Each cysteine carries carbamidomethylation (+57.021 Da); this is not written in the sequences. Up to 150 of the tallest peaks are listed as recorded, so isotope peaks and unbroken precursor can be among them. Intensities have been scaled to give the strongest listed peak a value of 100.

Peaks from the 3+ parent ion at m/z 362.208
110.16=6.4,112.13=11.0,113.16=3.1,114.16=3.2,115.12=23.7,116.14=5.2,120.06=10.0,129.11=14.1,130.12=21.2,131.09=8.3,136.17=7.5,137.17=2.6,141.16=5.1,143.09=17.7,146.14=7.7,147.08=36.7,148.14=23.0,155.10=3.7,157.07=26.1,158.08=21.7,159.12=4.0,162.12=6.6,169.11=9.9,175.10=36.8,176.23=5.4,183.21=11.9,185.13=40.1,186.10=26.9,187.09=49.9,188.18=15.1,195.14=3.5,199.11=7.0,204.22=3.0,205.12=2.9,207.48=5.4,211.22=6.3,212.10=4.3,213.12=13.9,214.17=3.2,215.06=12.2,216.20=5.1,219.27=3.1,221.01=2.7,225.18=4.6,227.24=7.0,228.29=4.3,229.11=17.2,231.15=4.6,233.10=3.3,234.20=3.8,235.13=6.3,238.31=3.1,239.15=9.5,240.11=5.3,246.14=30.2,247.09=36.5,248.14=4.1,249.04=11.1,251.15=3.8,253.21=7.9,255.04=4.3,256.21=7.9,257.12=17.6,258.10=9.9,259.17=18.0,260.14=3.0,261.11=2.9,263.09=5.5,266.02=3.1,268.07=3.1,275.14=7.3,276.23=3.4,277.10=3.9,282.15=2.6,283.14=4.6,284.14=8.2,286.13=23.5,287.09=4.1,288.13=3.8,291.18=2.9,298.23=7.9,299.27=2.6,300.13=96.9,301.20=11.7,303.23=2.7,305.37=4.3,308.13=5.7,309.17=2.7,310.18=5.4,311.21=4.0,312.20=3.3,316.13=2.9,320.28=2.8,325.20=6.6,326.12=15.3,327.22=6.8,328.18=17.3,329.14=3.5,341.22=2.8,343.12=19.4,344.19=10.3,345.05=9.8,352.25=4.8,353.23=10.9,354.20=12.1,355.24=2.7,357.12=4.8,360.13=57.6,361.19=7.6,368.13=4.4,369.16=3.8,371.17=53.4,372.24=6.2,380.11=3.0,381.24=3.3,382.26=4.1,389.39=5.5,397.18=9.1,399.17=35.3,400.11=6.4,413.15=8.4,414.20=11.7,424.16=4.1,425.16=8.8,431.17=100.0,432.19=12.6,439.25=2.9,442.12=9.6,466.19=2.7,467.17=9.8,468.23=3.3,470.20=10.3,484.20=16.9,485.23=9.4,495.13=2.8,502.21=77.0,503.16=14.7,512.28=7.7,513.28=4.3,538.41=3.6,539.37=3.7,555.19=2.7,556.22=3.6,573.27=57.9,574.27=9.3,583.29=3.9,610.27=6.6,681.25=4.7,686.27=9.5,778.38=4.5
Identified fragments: 175.10 = y1 +R; 246.14 = y2 +A; 360.13 = y3 +N; 431.17 = y4 +A; 502.21 = y5 +A; 573.27 = y6 +A; 686.27 = y7 +L; 185.13 = b2 +LA; 300.13 = b3 +D; 399.17 = b4 +V; 512.28 = b5 +L; 583.29 = b6 +A; 328.18 = b7++ +A; 229.11 = y2-NH3; 343.12 = y3-NH3; 413.15 = y4-H2O; 414.20 = y4-NH3; 354.20 = b8-H2O++; 157.07 = a2 or y1-H2O; 361.19 = y3 isotope; 400.11 = b4 isotope; 432.19 = y4 isotope; 503.16 = y5 isotope; 574.27 = y6 isotope
Call: LADVLAAANAR [0.99]
Elemental formula: C46H81N15O15; Monoisotopic mass: 1083.6037 Da; Bonds covered: 9 of 10; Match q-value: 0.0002; Measured neutral mass: 1083.602 Da; Order taken from the database: L1-A2

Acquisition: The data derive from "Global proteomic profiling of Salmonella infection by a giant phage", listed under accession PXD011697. In terms of species, the sample is from Salmonella phage SPN3US. Recorded for this sample: material: cells; medium: M9CA medium with glucose. Digestion was done with trypsin. Mass spectrometer: Orbitrap Fusion Lumos. Low-resolution MS/MS; allow 0.5 m/z on fragment masses.